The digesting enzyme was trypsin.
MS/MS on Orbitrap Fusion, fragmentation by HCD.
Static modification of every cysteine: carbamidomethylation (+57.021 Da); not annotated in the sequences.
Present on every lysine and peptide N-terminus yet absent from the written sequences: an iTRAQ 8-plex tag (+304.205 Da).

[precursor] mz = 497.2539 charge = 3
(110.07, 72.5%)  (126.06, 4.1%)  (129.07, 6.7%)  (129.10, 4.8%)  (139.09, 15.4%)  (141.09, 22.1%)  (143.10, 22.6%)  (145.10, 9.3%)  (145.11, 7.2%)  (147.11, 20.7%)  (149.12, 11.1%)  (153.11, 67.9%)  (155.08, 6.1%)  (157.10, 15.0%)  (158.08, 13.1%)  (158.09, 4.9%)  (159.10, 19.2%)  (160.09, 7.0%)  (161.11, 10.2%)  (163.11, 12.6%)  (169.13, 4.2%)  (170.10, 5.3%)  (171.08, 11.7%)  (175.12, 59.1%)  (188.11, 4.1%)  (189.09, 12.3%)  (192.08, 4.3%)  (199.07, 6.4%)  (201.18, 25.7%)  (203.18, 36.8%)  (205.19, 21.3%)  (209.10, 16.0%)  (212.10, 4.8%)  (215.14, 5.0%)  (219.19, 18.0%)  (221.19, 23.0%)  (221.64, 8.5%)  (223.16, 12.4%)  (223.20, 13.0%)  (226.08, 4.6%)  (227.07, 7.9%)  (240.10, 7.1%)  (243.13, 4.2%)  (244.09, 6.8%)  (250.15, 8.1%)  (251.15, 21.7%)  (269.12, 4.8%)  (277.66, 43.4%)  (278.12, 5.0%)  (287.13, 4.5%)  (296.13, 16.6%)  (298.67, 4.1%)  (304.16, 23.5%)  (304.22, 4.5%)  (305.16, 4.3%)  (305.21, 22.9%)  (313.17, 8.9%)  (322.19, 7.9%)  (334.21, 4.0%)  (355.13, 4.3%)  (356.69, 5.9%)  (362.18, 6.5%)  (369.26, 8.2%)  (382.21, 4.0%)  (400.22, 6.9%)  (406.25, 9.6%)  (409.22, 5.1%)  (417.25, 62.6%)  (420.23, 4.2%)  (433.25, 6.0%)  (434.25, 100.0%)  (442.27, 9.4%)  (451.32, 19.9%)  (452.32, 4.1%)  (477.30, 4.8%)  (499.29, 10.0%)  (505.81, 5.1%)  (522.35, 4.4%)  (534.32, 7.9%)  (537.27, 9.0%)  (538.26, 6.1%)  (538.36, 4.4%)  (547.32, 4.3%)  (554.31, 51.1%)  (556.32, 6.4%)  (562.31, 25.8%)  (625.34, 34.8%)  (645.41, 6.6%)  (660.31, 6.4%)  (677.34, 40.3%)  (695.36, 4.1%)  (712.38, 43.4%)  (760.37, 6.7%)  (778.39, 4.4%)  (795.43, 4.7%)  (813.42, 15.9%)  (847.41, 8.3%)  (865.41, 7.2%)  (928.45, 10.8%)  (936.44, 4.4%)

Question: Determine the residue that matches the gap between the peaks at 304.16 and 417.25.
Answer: The gap equals 113.09 and corresponds to leucine or isoleucine (L/I), which has a residue mass of 113.08.

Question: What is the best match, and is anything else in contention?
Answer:
  EQDTSAHLER - confident

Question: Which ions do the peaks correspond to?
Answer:
y1 +R 175.12
y2 +E 304.16
y3 +L 417.25
y4 +H 554.31
y4 2+ 277.66
y5 +A 625.34
y5 2+ 313.17
y6 +S 712.38
y6 2+ 356.69
y7 +T 813.42
y8 +D 928.45
b1 +E 434.25
b2 +Q 562.31
b3 +D 677.34
b4 +T 778.39
y1-NH3 158.09
y2-NH3 287.13
y3-NH3 400.22
y4-NH3 537.27
b3-NH3 660.31
b4-H2O 760.37
b5-H2O 847.41
a2 534.32
internal TS-H2O 171.08
internal TS 189.09
internal AH 209.10
internal LE-CO 215.14
internal HL-CO 223.16
internal LE 243.13
internal QD 244.09
internal HL 251.15
internal SAH-H2O 278.12
internal SAH 296.13
internal AHL 322.19
internal SAHL 409.22
imm. H 110.07

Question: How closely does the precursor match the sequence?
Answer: Calc. m/z 497.2565, error -5.1 ppm.

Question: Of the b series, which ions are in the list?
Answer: b1, b2, b3 and b4.

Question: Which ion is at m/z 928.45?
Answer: m/z 928.45 is due to y8, that is, the last 8 residues (DTSAHLER), charge 1+.